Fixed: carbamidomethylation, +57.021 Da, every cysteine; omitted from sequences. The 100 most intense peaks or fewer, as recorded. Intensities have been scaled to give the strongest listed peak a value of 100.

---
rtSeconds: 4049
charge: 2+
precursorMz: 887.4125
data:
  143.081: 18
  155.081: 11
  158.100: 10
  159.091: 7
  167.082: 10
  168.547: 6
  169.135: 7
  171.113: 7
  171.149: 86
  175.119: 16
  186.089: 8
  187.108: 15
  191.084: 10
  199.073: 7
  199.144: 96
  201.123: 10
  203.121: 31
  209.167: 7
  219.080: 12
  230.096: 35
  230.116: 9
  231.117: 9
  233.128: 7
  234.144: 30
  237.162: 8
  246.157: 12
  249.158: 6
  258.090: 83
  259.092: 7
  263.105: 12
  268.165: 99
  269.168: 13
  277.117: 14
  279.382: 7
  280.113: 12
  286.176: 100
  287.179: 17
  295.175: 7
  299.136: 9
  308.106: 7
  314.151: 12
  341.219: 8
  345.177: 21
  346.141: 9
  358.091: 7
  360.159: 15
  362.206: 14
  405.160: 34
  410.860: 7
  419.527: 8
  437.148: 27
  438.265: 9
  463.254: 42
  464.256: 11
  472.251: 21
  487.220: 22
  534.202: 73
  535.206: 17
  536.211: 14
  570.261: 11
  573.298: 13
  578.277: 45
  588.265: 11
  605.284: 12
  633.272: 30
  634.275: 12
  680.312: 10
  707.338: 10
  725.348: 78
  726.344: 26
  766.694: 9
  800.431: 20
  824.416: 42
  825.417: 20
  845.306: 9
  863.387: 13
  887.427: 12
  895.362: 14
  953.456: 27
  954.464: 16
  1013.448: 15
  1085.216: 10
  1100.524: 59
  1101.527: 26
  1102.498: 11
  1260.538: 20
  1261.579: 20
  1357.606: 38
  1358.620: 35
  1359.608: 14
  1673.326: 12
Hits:
1. VVSMPCFEVFDTQSK (confidence 99%)
Error: -0.5 ppm | Explained intensity: 68% | Bonds covered: 11 of 14 | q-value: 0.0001
Peak annotations:
* 171.15 = a2
* 187.11 = int VS
* 191.08 = int SM-CO
* 199.14 = b2
* 219.08 = int SM
* 230.10 = int PC-CO
* 230.12 = int TQ
* 234.14 = y2
* 258.09 = int PC
* 259.09 = int PC iso1
* 268.17 = b3-H2O
* 269.17 = b3-H2O iso1
* 277.12 = int FE
* 280.11 = int CF-CO
* 286.18 = b3
* 287.18 = b3 iso1
* 308.11 = int CF
* 345.18 = y3-NH3
* 362.21 = y3
* 405.16 = int PCF
* 437.15 = int CFE
* 463.25 = y4
* 464.26 = y4 iso1
* 534.20 = int PCFE
* 535.21 = int PCFE iso1
* 578.28 = y5
* 633.27 = int PCFEV
* 634.28 = int PCFEV iso1
* 707.34 = y6-H2O
* 725.35 = y6
* 824.42 = y7
* 825.42 = y7 iso1
* 953.46 = y8
* 954.46 = y8 iso1
* 1100.52 = y9
* 1101.53 = y9 iso1
* 1357.61 = y11
* 1358.62 = y11 iso1

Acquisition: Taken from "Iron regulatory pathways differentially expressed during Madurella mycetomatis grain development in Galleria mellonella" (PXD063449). Organism: Madurella mycetomatis. Conditions of this sample: strain: MM55; material: mycelia; treatment: iron limitation; time: 7 days; medium: iron-deplete yeast nitrogen base with glucose and glutamine, pH 6.5; extract: SDS lysate, FASP tryptic digest. The digesting enzyme was trypsin. Instrument and fragmentation method: Q Exactive, HCD.